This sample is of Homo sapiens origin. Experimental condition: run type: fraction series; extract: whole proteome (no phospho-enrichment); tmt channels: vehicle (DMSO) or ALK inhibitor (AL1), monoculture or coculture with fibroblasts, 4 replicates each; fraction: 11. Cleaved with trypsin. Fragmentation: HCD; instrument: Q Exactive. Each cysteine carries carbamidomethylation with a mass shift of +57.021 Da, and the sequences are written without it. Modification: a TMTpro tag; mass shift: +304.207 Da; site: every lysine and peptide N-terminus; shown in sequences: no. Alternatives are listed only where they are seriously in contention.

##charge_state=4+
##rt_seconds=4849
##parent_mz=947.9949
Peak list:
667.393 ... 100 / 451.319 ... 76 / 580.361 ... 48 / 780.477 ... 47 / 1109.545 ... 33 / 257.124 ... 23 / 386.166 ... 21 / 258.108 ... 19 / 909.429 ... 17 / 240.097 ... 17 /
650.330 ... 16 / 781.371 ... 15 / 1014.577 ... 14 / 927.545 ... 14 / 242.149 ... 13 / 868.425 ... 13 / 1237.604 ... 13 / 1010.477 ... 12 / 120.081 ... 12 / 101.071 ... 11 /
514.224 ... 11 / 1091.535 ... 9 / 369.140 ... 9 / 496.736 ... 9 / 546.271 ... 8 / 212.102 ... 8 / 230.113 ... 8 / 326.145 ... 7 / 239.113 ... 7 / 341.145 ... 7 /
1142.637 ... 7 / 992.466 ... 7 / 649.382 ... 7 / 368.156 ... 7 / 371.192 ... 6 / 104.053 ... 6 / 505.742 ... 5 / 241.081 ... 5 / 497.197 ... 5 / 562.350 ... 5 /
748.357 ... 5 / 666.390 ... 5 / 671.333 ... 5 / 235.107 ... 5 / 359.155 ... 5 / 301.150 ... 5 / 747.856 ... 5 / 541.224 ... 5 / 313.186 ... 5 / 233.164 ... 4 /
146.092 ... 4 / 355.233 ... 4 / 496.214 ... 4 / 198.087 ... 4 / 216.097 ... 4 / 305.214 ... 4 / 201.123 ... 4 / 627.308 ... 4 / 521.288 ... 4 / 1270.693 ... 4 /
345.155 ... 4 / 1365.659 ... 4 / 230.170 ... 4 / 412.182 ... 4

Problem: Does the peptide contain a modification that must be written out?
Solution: No, there is none to report.

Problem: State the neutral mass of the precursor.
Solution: 3787.950 Da, from (m/z − 1.00728) × 4.

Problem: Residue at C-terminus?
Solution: Lysine (K).

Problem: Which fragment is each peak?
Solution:
m/z 451.319: y(1)
m/z 580.361: y(2)
m/z 667.393: y(3)
m/z 780.477: y(4)
m/z 927.545: y(5)
m/z 1014.577: y(6)
m/z 1142.637: y(7)
m/z 1270.693: y(8)
m/z 521.288: b(2)
m/z 650.330: b(3)
m/z 781.371: b(4)
m/z 909.429: b(5)
m/z 1010.477: b(6)
m/z 1109.545: b(7)
m/z 1237.604: b(8)
m/z 1365.659: b(9)
m/z 562.350: y(2)-H2O
m/z 649.382: y(3)-H2O
m/z 992.466: b(6)-H2O
m/z 1091.535: b(7)-H2O
m/z 198.087: internal QS-H2O
m/z 201.123: internal TV
m/z 212.102: internal QT-H2O
m/z 216.097: internal QS
m/z 230.113: internal QT
m/z 235.107: internal SF
m/z 240.097: internal QE-H2O
m/z 242.149: internal QL
m/z 257.124: internal QQ
m/z 258.108: internal QE
m/z 301.150: internal TQA
m/z 313.186: internal QAL
m/z 341.145: internal QET-H2O
m/z 355.233: internal QLL
m/z 359.155: internal QET
m/z 368.156: internal QQE-H2O
m/z 371.192: internal EQL
m/z 386.166: internal QQE
m/z 514.224: internal QQEQ
m/z 101.071: Imm-Q
m/z 104.053: Imm-M
m/z 120.081: Imm-F
m/z 305.214: intact tag

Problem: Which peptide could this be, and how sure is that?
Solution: SEEMQTVQQEQLLQETQALQQSFLSEK (very strong)

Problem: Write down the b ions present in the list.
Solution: b2, b3, b4, b5, b6, b7, b8 and b9.

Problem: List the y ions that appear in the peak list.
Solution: y1, y2, y3, y4, y5, y6, y7 and y8.

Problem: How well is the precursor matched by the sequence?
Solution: Referenced to the computed m/z of 947.9932, the error is +1.8 ppm.